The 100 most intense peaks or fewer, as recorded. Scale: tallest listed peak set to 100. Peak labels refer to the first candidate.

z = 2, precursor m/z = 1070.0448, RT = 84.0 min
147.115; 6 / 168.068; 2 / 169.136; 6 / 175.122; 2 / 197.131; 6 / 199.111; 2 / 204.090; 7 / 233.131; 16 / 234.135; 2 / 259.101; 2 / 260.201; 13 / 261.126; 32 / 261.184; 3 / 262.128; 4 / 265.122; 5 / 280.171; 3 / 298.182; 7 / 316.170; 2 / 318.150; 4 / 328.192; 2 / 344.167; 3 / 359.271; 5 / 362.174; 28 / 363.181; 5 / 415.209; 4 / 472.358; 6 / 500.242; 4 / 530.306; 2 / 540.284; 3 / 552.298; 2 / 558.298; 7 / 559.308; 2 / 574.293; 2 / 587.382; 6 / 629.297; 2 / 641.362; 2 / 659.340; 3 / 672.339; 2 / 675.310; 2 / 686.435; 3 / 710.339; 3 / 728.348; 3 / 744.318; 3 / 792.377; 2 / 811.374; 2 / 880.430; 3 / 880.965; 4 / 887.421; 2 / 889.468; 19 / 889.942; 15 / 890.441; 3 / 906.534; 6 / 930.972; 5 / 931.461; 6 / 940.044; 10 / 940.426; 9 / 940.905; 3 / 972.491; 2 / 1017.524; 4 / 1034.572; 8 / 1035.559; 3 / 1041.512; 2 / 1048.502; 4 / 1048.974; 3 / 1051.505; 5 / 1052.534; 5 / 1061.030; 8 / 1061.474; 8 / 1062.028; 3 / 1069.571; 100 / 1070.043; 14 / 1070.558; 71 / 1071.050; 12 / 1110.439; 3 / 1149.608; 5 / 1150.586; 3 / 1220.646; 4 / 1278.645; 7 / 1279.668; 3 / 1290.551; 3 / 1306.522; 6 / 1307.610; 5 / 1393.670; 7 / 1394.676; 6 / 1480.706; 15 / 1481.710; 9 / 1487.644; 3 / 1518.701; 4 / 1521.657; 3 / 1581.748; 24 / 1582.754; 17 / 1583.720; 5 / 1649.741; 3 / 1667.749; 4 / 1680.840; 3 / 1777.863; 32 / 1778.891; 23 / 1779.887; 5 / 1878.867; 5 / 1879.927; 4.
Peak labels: 147.115 = y_1+ +K | 260.201 = y_2+ +I | 359.271 = y_3+ +V | 472.358 = y_4+ +L | 587.382 = y_5+ +D | 686.435 = y_6+ +V | 906.534 = y_8+ +GY | 1034.572 = y_9+ +Q | 1149.608 = y_10+ +D | 1278.645 = y_11+ +E | 1393.670 = y_12+ +D | 1480.706 = y_13+ +S | 1581.748 = y_14+ +T | 1680.840 = y_15+ +V | 1777.863 = y_16+ +P | 261.126 = b_2+ +PY | 362.174 = b_3+ +T | 558.298 = b_5+ +PV | 659.340 = b_6+ +T | 1290.551 = b_12+ | 880.430 = y_16-H2O++ | 930.972 = y_17-H2O++ | 931.461 = y_17-NH3++ | 344.167 = b_3-H2O+ | 540.284 = b_5-H2O+ | 728.348 = b_7-H2O+ | 233.131 = a_2+ | 1061.030 = prec-H2O++ | 169.136 = int. PV-CO | 197.131 = int. PV | 199.111 = int. TP | 265.122 = int. YT | 234.135 = a_2+ 13C | 262.128 = b_2+ 13C | 363.181 = b_3+ 13C | 1394.676 = y_12+ 13C | 1481.710 = y_13+ 13C | 1582.754 = y_14+ 13C
Shortlist:
- PYTPVTSDEDQGYVDLVIK [confident, 99%]
Modifications: none | Chemical formula: C96H147N21O34 | Monoisotopic mass: 2138.0419 Da | Mass error: +15.5 ppm | Cleavages seen: 17 of 18 | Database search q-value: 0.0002 | Species: Homo sapiens | Measured neutral mass: 2138.075 Da | Stretches of unproven order: P1-Y2

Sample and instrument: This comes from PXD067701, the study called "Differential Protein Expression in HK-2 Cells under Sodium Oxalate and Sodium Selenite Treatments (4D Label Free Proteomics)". This sample is of Homo sapiens origin. The sample: strain: HK-2; material: cells. Digestion was done with trypsin. Acquired on Q Exactive with HCD.